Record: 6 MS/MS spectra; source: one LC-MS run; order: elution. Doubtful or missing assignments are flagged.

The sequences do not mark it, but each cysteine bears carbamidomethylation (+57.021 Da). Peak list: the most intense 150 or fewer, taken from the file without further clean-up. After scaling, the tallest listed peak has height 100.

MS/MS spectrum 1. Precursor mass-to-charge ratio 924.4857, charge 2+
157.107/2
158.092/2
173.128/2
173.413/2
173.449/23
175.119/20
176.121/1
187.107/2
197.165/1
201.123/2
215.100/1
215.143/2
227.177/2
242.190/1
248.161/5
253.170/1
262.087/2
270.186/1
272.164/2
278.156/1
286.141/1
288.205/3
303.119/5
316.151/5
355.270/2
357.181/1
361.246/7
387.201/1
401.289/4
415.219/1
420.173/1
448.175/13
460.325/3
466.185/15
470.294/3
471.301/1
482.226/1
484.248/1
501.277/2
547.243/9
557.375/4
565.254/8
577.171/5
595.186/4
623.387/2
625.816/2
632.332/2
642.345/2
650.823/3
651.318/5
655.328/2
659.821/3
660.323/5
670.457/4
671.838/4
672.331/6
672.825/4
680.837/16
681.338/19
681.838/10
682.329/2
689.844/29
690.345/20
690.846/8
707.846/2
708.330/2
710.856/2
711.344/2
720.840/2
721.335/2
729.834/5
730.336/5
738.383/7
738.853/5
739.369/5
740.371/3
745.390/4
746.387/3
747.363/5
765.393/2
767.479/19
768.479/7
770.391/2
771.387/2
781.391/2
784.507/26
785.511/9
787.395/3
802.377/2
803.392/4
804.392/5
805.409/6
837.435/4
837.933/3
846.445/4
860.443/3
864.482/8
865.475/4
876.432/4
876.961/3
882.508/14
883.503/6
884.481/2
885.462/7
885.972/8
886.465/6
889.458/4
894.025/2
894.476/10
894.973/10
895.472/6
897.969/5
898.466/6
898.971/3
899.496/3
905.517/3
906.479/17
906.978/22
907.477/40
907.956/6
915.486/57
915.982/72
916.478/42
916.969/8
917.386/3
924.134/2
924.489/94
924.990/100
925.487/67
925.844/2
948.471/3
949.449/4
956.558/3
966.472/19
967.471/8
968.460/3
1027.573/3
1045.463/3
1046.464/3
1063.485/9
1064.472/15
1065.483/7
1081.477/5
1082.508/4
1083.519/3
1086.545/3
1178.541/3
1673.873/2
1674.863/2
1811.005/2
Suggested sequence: not identified

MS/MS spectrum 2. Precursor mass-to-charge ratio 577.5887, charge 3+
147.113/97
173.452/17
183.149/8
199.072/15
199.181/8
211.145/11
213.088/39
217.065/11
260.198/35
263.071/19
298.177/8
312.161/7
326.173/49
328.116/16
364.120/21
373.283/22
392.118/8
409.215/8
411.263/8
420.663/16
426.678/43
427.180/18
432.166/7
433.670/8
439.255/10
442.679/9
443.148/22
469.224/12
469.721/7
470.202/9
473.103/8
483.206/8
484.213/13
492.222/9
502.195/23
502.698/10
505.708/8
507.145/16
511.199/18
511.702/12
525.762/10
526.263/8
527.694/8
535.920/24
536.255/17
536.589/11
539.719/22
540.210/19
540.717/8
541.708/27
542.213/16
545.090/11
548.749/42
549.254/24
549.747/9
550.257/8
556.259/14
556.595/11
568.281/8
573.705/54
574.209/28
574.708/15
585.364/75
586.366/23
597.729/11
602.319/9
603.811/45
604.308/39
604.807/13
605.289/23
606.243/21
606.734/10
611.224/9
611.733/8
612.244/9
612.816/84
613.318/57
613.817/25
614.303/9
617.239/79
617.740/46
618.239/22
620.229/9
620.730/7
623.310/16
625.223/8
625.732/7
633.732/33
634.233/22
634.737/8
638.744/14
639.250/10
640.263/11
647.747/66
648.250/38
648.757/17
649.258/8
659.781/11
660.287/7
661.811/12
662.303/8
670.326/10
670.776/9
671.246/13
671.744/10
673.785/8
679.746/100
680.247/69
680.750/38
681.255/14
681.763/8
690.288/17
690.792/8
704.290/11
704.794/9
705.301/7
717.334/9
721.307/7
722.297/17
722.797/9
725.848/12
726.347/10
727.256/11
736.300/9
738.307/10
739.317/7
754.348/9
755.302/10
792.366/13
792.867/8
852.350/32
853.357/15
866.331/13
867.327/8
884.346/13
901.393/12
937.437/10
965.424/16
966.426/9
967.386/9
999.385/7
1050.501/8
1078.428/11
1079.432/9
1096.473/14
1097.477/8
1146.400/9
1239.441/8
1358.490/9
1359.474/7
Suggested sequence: M(+15.99)DEDPLLYDPDIIK, carrying a calcium ion in place of two protons (+37.947 Da) at an undetermined site (fairly confident, 90%)
Protein: 2-hydroxyglutaryl-CoA dehydratase D-component (hgdB, D5RC19)
Organism: Fusobacterium nucleatum
Assignments: 147.113 is y1; 260.198 is y2; 373.283 is y3; 585.364 is y5; 901.393 is y7; 612.816 is y10(2+); 670.326 is y11(2+); 792.366 is y13(2+); 263.071 is b2; 392.118 is b3; 507.145 is b4; 1146.400 is b9; 1358.490 is b11; 721.307 is y6-NH3; 603.811 is y10-H2O(2+); 661.811 is y11-NH3(2+); 725.848 is y12-H2O(2+); 199.072 is b2-CH4SO; 328.116 is b3-CH4SO; 364.120 is a3; 556.259 is p-CH4SO(3+); 326.173 is internal DPL; 439.255 is internal DPLL; 640.263 is internal PLLYD(+37.95); 556.595 is p-CH4SO(3+) iso1; 586.366 is y5 iso1; 604.308 is y10-H2O(2+) iso1; 604.807 is y10-H2O(2+) iso2; 613.318 is y10(2+) iso1; 613.817 is y10(2+) iso2; 726.347 is y12-H2O(2+) iso1; 792.867 is y13(2+) iso1

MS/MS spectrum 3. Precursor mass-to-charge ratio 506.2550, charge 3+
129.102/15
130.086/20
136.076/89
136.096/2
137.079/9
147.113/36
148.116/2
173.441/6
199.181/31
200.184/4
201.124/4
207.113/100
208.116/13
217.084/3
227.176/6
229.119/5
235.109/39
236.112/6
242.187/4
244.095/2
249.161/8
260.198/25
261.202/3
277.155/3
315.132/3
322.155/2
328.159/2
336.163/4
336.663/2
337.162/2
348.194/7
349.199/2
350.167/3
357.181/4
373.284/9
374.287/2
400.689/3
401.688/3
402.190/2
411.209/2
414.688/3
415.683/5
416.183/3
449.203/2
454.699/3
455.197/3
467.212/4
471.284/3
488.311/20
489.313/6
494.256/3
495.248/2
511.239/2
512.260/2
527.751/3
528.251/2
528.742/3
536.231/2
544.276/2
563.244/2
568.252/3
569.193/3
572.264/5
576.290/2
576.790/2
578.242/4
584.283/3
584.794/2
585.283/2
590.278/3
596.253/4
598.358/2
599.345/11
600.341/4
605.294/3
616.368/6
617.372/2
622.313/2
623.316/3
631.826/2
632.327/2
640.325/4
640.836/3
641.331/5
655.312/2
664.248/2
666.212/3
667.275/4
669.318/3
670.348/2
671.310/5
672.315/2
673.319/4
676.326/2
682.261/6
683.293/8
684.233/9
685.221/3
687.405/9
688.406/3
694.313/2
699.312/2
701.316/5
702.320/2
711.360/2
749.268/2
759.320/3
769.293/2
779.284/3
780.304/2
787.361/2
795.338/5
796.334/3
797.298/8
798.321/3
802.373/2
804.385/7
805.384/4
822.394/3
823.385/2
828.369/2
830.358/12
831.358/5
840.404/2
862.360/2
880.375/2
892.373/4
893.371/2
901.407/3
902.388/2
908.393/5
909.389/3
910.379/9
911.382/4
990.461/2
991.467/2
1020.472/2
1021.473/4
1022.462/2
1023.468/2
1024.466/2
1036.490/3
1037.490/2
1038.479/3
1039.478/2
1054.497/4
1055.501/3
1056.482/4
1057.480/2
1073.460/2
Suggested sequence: AYLISEEAQDLLK, carrying an aluminium ion in place of three protons (+23.958 Da) at an undetermined site (fairly confident, 90%)
Protein: Acyl-CoA dehydrogenase, C-terminal domain protein (acdA, D5REL3)
Organism: Fusobacterium nucleatum
Assignments: 147.113 is y1; 260.198 is y2; 373.284 is y3; 488.311 is y4; 616.368 is y5; 687.405 is y6; 840.404 is y7; 1056.482 is y9; 528.742 is y9(2+); 235.109 is b2; 348.194 is b3; 830.358 is b7; 129.102 is y1-H2O; 130.086 is y1-NH3; 242.187 is y2-H2O; 471.284 is y4-NH3; 598.358 is y5-H2O; 599.345 is y5-NH3; 822.394 is y7-H2O; 823.385 is y7-NH3; 1038.479 is y9-H2O; 576.290 is y10-H2O(2+); 207.113 is a2; 199.181 is internal LI-CO; 201.124 is internal IS; 217.084 is internal SE; 227.176 is internal LI; 229.119 is internal DL; 244.095 is internal QD; 249.161 is internal YL-CO; 277.155 is internal YL; 315.132 is internal AQD; 357.181 is internal QDL; 136.076 is immonium Y; 137.079 is immonium Y iso1; 148.116 is y1 iso1; 200.184 is internal LI-CO iso1; 208.116 is a2 iso1; 236.112 is b2 iso1; 261.202 is y2 iso1; 349.199 is b3 iso1; 374.287 is y3 iso1; 489.313 is y4 iso1; 576.790 is y10-H2O(2+) iso1; 617.372 is y5 iso1; 688.406 is y6 iso1; 831.358 is b7 iso1; 1039.478 is y9-H2O iso1; 1057.480 is y9 iso1

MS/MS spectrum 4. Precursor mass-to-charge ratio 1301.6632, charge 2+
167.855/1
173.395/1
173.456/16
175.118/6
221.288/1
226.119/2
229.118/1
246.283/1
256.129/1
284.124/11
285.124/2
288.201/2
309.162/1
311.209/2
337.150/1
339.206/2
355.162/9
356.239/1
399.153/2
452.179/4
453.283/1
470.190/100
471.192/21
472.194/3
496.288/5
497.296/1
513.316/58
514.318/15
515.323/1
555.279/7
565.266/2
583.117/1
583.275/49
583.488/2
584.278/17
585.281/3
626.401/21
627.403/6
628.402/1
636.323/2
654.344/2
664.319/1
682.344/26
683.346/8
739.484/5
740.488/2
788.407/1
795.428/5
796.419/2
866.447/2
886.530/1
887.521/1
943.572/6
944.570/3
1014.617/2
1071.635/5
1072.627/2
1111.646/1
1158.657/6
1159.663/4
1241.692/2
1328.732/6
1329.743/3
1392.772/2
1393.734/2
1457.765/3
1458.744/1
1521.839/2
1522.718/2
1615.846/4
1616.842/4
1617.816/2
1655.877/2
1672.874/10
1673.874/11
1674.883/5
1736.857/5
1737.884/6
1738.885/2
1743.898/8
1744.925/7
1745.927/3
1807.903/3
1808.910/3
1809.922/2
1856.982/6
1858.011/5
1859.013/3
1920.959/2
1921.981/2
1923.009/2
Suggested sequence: (+26.02)-AGEADLVIAGGTESM(+15.99)SGAGFILPGAIR (fairly confident, 90%)
Protein: Acetyl-CoA C-acetyltransferase (atoB, D5RE94)
Organism: Fusobacterium nucleatum
Assignments: 175.118 is y1; 288.201 is y2; 513.316 is y5; 626.401 is y6; 739.484 is y7; 943.572 is y9; 1014.617 is y10; 1071.635 is y11; 1158.657 is y12; 1736.857 is y18; 1807.903 is y19; 1920.959 is y20; 284.124 is b3; 355.162 is b4; 470.190 is b5; 583.275 is b6; 682.344 is b7; 795.428 is b8; 866.447 is b9; 496.288 is y5-NH3; 1328.732 is y14-CH4SO; 1615.846 is y17-CH4SO; 1672.874 is y18-CH4SO; 1743.898 is y19-CH4SO; 1856.982 is y20-CH4SO; 337.150 is b4-H2O; 452.179 is b5-H2O; 565.266 is b6-H2O; 664.319 is b7-H2O; 256.129 is a3; 555.279 is a6; 654.344 is a7; 226.119 is internal PGA; 229.118 is internal DL; 339.206 is internal LPGA; 285.124 is b3 iso1; 471.192 is b5 iso1; 472.194 is b5 iso2; 514.318 is y5 iso1; 515.323 is y5 iso2; 584.278 is b6 iso1; 585.281 is b6 iso2; 627.403 is y6 iso1; 628.402 is y6 iso2; 683.346 is b7 iso1; 740.488 is y7 iso1; 944.570 is y9 iso1; 1159.663 is y12 iso1; 1329.743 is y14-CH4SO iso1; 1616.842 is y17-CH4SO iso1; 1673.874 is y18-CH4SO iso1; 1674.883 is y18-CH4SO iso2; 1808.910 is y19 iso1; 1809.922 is y19 iso2

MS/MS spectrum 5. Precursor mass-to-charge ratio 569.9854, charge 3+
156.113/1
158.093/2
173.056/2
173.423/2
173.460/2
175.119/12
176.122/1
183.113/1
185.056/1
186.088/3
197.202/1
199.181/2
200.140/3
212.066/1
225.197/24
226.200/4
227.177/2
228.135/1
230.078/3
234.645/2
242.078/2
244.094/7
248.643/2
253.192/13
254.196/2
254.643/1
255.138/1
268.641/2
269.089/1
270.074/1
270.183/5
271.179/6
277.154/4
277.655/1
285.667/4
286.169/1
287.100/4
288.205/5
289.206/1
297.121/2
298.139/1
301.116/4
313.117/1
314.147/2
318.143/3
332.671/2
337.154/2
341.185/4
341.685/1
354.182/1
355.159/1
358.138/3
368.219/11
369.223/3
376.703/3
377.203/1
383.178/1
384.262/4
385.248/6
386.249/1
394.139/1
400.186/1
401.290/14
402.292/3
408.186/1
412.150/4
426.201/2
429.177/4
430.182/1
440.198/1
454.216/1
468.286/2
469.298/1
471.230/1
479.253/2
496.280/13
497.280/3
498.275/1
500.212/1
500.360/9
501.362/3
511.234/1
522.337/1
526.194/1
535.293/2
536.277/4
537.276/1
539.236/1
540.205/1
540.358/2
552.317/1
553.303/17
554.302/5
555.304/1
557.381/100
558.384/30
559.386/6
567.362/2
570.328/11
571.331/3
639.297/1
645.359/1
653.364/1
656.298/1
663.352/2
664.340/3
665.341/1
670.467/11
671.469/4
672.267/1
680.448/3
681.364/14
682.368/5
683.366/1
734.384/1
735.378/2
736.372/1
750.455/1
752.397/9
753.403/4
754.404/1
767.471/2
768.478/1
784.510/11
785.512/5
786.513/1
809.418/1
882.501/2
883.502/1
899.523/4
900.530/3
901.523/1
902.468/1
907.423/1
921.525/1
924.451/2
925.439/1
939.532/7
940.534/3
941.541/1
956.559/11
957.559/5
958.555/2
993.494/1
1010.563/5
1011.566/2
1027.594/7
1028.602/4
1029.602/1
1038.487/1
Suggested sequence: (+26.02)-LLDQGQAGDNIGVLLR (leaning, 70%)
Assignments: 175.119 is y1; 288.205 is y2; 401.290 is y3; 500.360 is y4; 557.381 is y5; 670.467 is y6; 784.510 is y7; 899.523 is y8; 956.559 is y9; 1027.594 is y10; 253.192 is b2; 368.219 is b3; 496.280 is b4; 553.303 is b5; 681.364 is b6; 752.397 is b7; 809.418 is b8; 924.451 is b9; 1038.487 is b10; 158.093 is y1-NH3; 271.179 is y2-NH3; 384.262 is y3-NH3; 540.358 is y5-NH3; 767.471 is y7-NH3; 882.501 is y8-NH3; 939.532 is y9-NH3; 1010.563 is y10-NH3; 479.253 is b4-NH3; 535.293 is b5-H2O; 536.277 is b5-NH3; 663.352 is b6-H2O; 664.340 is b6-NH3; 734.384 is b7-H2O; 735.378 is b7-NH3; 907.423 is b9-NH3; 225.197 is a2; 468.286 is a4; 653.364 is a6; 173.056 is internal GD; 186.088 is internal QG; 199.181 is internal LL-CO; 200.140 is internal NI-CO; 227.177 is internal LL; 228.135 is internal NI; 230.078 is internal DN; 244.094 is internal DQ; 270.183 is internal IGV; 287.100 is internal GDN; 301.116 is internal DQG; 314.147 is internal QGQ; 358.138 is internal AGDN; 400.186 is internal GDNI; 429.177 is internal DQGQ; 176.122 is y1 iso1; 226.200 is a2 iso1; 254.196 is b2 iso1; 289.206 is y2 iso1; 369.223 is b3 iso1; 402.292 is y3 iso1; 430.182 is internal DQGQ iso1; 497.280 is b4 iso1; 501.362 is y4 iso1; 537.276 is b5-NH3 iso1; 554.302 is b5 iso1; 555.304 is b5 iso2; 558.384 is y5 iso1; 559.386 is y5 iso2; 665.341 is b6-NH3 iso1; 671.469 is y6 iso1; 682.368 is b6 iso1; 683.366 is b6 iso2; 753.403 is b7 iso1; 754.404 is b7 iso2; 768.478 is y7-NH3 iso1; 785.512 is y7 iso1; 786.513 is y7 iso2; 883.502 is y8-NH3 iso1; 900.530 is y8 iso1; 940.534 is y9-NH3 iso1; 941.541 is y9-NH3 iso2; 957.559 is y9 iso1; 958.555 is y9 iso2; 1011.566 is y10-NH3 iso1; 1028.602 is y10 iso1; 1029.602 is y10 iso2

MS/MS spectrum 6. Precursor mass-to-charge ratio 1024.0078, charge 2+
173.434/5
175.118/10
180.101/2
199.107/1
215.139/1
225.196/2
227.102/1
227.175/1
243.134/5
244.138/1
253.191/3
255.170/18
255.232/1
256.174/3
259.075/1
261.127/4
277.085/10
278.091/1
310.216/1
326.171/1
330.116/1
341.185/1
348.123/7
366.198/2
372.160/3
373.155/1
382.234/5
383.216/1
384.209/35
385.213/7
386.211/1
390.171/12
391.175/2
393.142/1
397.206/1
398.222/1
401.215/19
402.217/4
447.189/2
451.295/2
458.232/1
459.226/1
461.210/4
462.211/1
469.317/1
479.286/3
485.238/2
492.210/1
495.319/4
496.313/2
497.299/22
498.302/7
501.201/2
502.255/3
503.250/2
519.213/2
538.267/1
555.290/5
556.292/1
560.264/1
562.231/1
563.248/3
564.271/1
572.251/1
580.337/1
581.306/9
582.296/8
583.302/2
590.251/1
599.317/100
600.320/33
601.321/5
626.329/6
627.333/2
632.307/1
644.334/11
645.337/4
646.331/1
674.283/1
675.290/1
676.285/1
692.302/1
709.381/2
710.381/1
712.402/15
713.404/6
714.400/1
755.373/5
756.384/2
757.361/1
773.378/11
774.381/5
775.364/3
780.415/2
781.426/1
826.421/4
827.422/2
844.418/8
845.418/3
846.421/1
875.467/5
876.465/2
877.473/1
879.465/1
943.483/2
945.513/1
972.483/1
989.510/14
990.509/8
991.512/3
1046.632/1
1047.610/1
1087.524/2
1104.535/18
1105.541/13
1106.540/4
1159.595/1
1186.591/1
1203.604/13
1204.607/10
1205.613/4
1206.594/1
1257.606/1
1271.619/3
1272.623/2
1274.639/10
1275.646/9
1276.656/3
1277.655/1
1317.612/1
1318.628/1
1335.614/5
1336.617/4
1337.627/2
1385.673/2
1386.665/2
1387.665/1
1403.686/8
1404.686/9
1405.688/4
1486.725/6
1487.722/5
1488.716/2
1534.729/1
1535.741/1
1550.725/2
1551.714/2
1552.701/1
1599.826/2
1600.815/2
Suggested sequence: (+27.99)-ILELM(+15.99)EAVDNYIPTPER (leaning, 80%)
Assignments: 175.118 is y1; 401.215 is y3; 599.317 is y5; 712.402 is y6; 875.467 is y7; 989.510 is y8; 1104.535 is y9; 1203.604 is y10; 1274.639 is y11; 1403.686 is y12; 1550.725 is y13; 255.170 is b2; 384.209 is b3; 497.299 is b4; 644.334 is b5; 773.378 is b6; 844.418 is b7; 943.483 is b8; 1335.614 is b11; 485.238 is y4-NH3; 581.306 is y5-H2O; 582.296 is y5-NH3; 972.483 is y8-NH3; 1257.606 is y11-NH3; 1385.673 is y12-H2O; 1386.665 is y12-NH3; 1486.725 is y13-CH4SO; 479.286 is b4-H2O; 580.337 is b5-CH4SO; 626.329 is b5-H2O; 709.381 is b6-CH4SO; 755.373 is b6-H2O; 780.415 is b7-CH4SO; 1271.619 is b11-CH4SO; 1317.612 is b11-H2O; 227.175 is a2; 199.107 is internal PT; 215.139 is internal LE-CO; 227.102 is internal PE; 243.134 is internal LE; 259.075 is internal M(+15.99)E-H2O; 261.127 is internal LM(+15.99); 277.085 is internal M(+15.99)E; 330.116 is internal M(+15.99)EA-H2O; 348.123 is internal M(+15.99)EA; 372.160 is internal ELM(+15.99)-H2O; 390.171 is internal ELM(+15.99); 393.142 is internal DNY; 447.189 is internal M(+15.99)EAV; 461.210 is internal LM(+15.99)EA; 492.210 is internal VDNY; 519.213 is internal ELM(+15.99)E; 244.138 is internal LE iso1; 256.174 is b2 iso1; 278.091 is internal M(+15.99)E iso1; 385.213 is b3 iso1; 391.175 is internal ELM(+15.99) iso1; 402.217 is y3 iso1; 462.211 is internal LM(+15.99)EA iso1; 498.302 is b4 iso1; 583.302 is y5-NH3 iso1; 600.320 is y5 iso1; 601.321 is y5 iso2; 627.333 is b5-H2O iso1; 645.337 is b5 iso1; 710.381 is b6-CH4SO iso1; 713.404 is y6 iso1; 774.381 is b6 iso1; 781.426 is b7-CH4SO iso1; 845.418 is b7 iso1; 846.421 is b7 iso2; 876.465 is y7 iso1; 877.473 is y7 iso2; 990.509 is y8 iso1; 991.512 is y8 iso2; 1105.541 is y9 iso1; 1106.540 is y9 iso2; 1204.607 is y10 iso1; 1205.613 is y10 iso2; 1272.623 is b11-CH4SO iso1; 1275.646 is y11 iso1; 1276.656 is y11 iso2; 1277.655 is y11 iso3; 1336.617 is b11 iso1; 1337.627 is b11 iso2; 1387.665 is y12-NH3 iso1; 1404.686 is y12 iso1; 1405.688 is y12 iso2; 1487.722 is y13-CH4SO iso1; 1488.716 is y13-CH4SO iso2

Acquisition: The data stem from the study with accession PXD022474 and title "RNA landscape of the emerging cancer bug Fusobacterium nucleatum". Sampled organism(s): Fusobacterium nucleatum subsp. nucleatum ATCC 23726. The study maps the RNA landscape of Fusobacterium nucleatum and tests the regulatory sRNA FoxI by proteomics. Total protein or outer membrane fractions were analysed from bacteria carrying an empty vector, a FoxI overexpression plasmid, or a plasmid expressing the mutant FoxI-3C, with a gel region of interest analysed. Proteins alkylated, acetone precipitated and trypsin digested; peptides desalted and analysed by nano LC-MS/MS on an Orbitrap Fusion with PicoView ion source. Recorded for this sample: strain: ATCC 23726. Digestion enzyme: trypsin. How were the spectra acquired? On Orbitrap Fusion, using HCD.